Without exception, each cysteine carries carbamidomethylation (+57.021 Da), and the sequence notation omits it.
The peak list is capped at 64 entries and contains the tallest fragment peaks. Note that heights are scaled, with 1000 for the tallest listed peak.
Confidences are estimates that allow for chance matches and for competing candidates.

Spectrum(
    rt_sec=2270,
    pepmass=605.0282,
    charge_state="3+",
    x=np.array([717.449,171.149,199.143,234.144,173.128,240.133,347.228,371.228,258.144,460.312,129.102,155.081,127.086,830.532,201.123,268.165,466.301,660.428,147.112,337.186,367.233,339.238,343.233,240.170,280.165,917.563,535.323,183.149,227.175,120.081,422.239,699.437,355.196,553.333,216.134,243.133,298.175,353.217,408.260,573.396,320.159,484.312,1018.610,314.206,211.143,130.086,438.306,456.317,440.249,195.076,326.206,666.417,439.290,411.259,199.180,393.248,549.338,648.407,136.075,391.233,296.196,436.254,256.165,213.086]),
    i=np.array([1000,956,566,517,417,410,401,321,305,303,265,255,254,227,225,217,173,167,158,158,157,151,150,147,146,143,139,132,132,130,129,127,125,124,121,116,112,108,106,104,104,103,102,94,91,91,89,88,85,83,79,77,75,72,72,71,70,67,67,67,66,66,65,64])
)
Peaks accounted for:
147.11: y1
234.14: y2
347.23: y3
460.31: y4
573.40: y5
660.43: y6
717.45: y7
830.53: y8
917.56: y9
1018.61: y10
199.14: b2
256.17: b3
353.22: b4
466.30: b5
553.33: b6
666.42: b7
129.10: y1-H2O
130.09: y1-NH3
216.13: y2-H2O
699.44: y7-H2O
535.32: b6-H2O
648.41: b7-H2O
171.15: a2
438.31: a5
127.09: internal GP-CO
155.08: internal GP
173.13: internal LS-CO
183.15: internal PL-CO
199.18: internal LL-CO
201.12: internal LS
211.14: internal PL
227.18: internal LL
240.13: internal SIG-H2O
243.13: internal IE
258.14: internal SIG
268.17: internal GPL
280.17: internal PLS-H2O
296.20: internal LSI-H2O
298.18: internal PLS
314.21: internal LSI
355.20: internal GPLS
367.23: internal VGPL
371.23: internal IGSL
411.26: internal PLSI
Rank 1: VVGPLSIETSIGSLLLSK - 0.99
Modifications: none | Elemental formula: C82H145N19O26 | Calculated mass: 1812.0608 Da | Bonds covered: 16 of 17 | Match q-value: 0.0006 | Precursor neutral mass: 1812.063 Da | Order not fixed by the main ion series: none

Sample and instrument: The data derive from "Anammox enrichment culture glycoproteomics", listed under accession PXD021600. Organisms in this study: Candidatus Kuenenia stuttgartensis and Candidatus Brocadia sapporoensis. Digestion: trypsin. MS2 spectra: HCD, acquired on Q Exactive.